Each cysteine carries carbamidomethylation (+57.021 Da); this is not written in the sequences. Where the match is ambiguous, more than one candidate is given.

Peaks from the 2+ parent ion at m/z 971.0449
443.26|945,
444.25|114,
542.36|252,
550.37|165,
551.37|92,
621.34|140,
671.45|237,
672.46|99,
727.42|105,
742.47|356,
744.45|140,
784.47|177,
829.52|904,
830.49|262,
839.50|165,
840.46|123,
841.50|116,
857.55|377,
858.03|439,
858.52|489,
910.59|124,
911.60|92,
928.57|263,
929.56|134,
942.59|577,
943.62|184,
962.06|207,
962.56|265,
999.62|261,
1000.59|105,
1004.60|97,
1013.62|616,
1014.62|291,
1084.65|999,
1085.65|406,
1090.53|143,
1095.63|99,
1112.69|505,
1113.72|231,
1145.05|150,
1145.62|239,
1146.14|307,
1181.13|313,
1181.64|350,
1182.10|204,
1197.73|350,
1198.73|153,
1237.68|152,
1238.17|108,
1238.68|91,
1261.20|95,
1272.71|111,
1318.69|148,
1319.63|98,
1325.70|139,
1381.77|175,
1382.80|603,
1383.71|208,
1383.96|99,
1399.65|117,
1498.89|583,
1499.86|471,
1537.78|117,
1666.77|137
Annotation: {"y5": 443.26, "y7": 671.45, "y8": 742.47, "y9": 829.52, "y10": 942.59, "y11": 1013.62, "y12": 1084.65, "y13": 1197.73, "y14": 1325.70, "y15": 1382.80, "y17 2+": 784.47, "y18 2+": 858.03, "b7": 744.45, "b8": 857.55, "b9": 928.57, "b10": 999.62, "b11": 1112.69, "b15": 1498.89, "b7-NH3": 727.42, "b8-H2O": 839.50, "b9-H2O": 910.59, "b11-NH3": 1095.63, "b12-H2O": 1181.64, "b14-H2O": 1381.77, "y6 or b5-NH3": 542.36, "precursor-H2O 2+": 962.06, "y5 isotope": 444.25, "y7 isotope": 672.46, "y9 isotope": 830.49, "b9 isotope": 929.56, "y10 isotope": 943.62, "b10 isotope": 1000.59, "y11 isotope": 1014.62, "y12 isotope": 1085.65, "b11 isotope": 1113.72, "y13 isotope": 1198.73, "y15 isotope": 1383.71, "b15 isotope": 1499.86}
Peptide candidates:
* ILFGQGQIAALSAEVPAGAK	99%
PTMs: none
Calculated monoisotopic mass: 1940.0731 Da
Intensity explained: 75%
Backbone bonds with an ion: 12 of 19
Protein: Aldehyde reductase (BAE27_03535, A0A1E7YQ34)
Protein's organism: Acidithiobacillus caldus
Residues the ladder does not order: G4-Q5, E14-V15, P16-K20

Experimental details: Sample organism: Acidithiobacillus caldus. Part of a biomining project studying planktonic and mineral-attached (biofilm) cells of acidophilic bacteria during chalcopyrite bioleaching, alone or in combinations and inoculation orders. This dataset holds proteomes of planktonic Acidithiobacillus caldus cells. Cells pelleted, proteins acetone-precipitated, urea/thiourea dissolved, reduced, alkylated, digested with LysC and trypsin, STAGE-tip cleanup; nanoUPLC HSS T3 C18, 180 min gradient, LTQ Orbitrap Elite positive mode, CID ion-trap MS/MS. Experimental condition: material: planktonic cells. Peptides were produced with trypsin as the protease. The experiment used LTQ Orbitrap Elite as its mass spectrometer. Expect fragment mass errors of up to 0.5 m/z.